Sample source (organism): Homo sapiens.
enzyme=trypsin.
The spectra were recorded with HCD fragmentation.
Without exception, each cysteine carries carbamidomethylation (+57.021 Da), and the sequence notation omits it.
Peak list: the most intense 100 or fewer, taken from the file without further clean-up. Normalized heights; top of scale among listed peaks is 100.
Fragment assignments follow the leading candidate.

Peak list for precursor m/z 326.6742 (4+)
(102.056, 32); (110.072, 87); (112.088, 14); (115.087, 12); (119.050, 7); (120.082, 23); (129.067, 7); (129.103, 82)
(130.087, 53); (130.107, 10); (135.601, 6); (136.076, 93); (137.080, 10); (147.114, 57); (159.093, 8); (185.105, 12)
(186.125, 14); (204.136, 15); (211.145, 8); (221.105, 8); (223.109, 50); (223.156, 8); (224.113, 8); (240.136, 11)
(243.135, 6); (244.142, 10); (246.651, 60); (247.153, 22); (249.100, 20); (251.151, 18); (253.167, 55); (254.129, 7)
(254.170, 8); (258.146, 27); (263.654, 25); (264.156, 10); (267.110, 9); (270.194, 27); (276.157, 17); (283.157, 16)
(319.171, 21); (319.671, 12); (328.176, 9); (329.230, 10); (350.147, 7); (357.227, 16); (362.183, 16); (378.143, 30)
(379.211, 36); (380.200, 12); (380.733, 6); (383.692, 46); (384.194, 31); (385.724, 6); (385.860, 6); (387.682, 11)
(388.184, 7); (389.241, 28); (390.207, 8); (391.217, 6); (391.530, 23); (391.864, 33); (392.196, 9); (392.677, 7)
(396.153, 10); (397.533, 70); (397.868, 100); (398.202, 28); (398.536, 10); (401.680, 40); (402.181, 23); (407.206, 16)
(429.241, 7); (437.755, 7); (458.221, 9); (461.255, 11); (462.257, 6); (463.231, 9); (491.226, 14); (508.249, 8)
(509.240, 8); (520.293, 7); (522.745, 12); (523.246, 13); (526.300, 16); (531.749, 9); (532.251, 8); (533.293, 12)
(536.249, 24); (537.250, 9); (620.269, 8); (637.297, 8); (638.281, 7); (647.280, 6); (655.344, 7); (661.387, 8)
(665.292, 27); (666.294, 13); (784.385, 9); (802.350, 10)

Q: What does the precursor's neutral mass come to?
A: It comes to 1302.668 Da, via (m/z − 1.00728) × 4.

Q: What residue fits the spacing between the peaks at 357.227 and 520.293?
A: The gap comes to 163.066. The residue that fits is tyrosine (Y), residue mass 163.063.

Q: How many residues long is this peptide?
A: Peptide length = 10 residues.

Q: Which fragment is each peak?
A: imm E 102.056 | imm H 110.072 | imm R-NH3 112.088 | y1-H2O 129.103 | y1-NH3 130.087 | y1-H2O M+1 130.107 | b2²⁺ 135.601 | imm Y 136.076 | imm Y M+1 137.080 | y1 147.114 | b2-NH3 253.167 | b2-NH3 M+1 254.170 | y2-H2O 258.146 | y4²⁺ 263.654 | y4²⁺ M+1 264.156 | b2 270.194 | y2 276.157 | y5-H2O²⁺ 319.171 | y5-H2O²⁺ M+1 319.671 | a3 329.230 | b3 357.227 | internal-EEH-H2O 378.143 | y6-H2O²⁺ 383.692 | y6-H2O²⁺ M+1 384.194 | y3 389.241 | internal-EEH 396.153 | y9³⁺ 397.533 | y9³⁺ M+1 397.868 | y9³⁺ M+2 398.202 | y9³⁺ M+3 398.536 | internal-RSY 407.206 | b7²⁺ 458.221 | internal-EEHL 509.240 | b4 520.293 | y4 526.300 | internal-RSYE 536.249 | internal-RSYE M+1 537.250 | y5 655.344 | y6 784.385

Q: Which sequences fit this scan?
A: IRSYEEHLEK
Estimated confidence: very high, 99%
Other contenders: none in contention

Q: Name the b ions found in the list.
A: b2, b3, b4 and b7.

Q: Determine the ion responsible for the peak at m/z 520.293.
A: It is b4 at m/z 520.293: the first 4 residues (IRSY), charge 1+.

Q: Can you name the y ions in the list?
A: y1, y2, y3, y4, y5, y6 and y9.

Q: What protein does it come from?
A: Small ribosomal subunit protein uS15m (MRPS15, P82914), residues 136 to 145.